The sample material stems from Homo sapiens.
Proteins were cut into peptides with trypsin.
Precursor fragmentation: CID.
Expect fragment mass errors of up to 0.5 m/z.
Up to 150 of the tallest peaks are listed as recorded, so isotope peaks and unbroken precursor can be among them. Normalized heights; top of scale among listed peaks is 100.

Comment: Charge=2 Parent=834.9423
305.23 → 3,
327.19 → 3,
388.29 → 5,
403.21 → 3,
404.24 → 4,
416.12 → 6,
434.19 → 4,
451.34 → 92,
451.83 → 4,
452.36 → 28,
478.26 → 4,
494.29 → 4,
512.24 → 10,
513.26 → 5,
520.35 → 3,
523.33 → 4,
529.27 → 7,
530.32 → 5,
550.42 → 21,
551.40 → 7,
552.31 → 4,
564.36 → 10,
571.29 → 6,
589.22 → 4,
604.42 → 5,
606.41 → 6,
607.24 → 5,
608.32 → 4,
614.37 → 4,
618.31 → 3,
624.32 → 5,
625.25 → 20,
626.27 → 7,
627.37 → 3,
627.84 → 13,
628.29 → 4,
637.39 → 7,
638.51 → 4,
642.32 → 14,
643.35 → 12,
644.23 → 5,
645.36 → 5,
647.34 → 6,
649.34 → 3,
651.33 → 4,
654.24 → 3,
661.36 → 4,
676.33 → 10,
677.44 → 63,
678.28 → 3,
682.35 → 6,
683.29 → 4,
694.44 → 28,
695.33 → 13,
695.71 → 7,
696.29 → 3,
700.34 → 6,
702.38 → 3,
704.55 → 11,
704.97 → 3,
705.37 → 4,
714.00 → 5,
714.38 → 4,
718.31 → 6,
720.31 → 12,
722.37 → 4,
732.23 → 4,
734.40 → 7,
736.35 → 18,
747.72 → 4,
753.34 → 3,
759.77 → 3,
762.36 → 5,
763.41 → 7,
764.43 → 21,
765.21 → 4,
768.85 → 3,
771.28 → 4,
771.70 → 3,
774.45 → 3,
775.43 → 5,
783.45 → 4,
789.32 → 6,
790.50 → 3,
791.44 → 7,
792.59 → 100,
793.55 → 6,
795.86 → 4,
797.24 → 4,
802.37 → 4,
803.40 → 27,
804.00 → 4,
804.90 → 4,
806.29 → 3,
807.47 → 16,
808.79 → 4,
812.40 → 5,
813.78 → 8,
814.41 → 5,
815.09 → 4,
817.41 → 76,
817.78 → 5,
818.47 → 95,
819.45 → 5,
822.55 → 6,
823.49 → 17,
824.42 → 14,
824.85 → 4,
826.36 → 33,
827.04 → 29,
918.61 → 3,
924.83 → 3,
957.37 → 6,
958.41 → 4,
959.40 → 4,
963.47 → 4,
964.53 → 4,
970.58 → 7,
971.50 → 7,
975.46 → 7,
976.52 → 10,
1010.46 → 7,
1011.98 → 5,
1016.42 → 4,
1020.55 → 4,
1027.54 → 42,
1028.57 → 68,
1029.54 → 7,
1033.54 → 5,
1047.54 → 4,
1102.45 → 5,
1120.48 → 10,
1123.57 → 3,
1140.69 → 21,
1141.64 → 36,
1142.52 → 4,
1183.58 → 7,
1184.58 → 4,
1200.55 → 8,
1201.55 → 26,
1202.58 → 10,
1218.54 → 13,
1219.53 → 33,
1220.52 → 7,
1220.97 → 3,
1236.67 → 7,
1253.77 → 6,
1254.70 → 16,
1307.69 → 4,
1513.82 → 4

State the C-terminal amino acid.
It is lysine (K).

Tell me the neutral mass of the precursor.
1667.870 Da, i.e. (m/z − 1.00728) × 2.

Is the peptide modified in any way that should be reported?
Yes; oxidation on M8 and a TMTpro tag on K13.

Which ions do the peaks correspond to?
451.34: y1, 550.42: y2, 637.39: y3, 694.44: y4, 823.49: y5, 970.58: y6, 1027.54: y7, 1140.69: y8, 1253.77: y9, 627.84: y9^2, 416.12: b4, 529.27: b5, 642.32: b6, 975.46: b9, 1218.54: b12, 1123.57: y8-NH3, 1236.67: y9-NH3, 512.24: b5-NH3, 624.32: b6-H2O, 625.25: b6-NH3, 682.35: b7-NH3, 1102.45: b11-NH3, 1200.55: b12-H2O, 1201.55: b12-NH3, 388.29: a4, 826.36: precursor-H2O^2, 551.40: y2 13C, 626.27: b6-NH3 13C, 695.33: y4 13C, 1202.58: b12-NH3 13C

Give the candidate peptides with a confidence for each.
SDNVLLGM(+15.99)EGSVK(+304.21) (very high)

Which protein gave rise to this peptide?
Serine/threonine-protein kinase PAK 2 (PAK2, Q13177), residues 371 to 383.

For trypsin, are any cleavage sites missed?
It has none.

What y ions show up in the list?
y1, y2, y3, y4, y5, y6, y7, y8 and y9.

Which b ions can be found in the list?
b4, b5, b6, b9 and b12.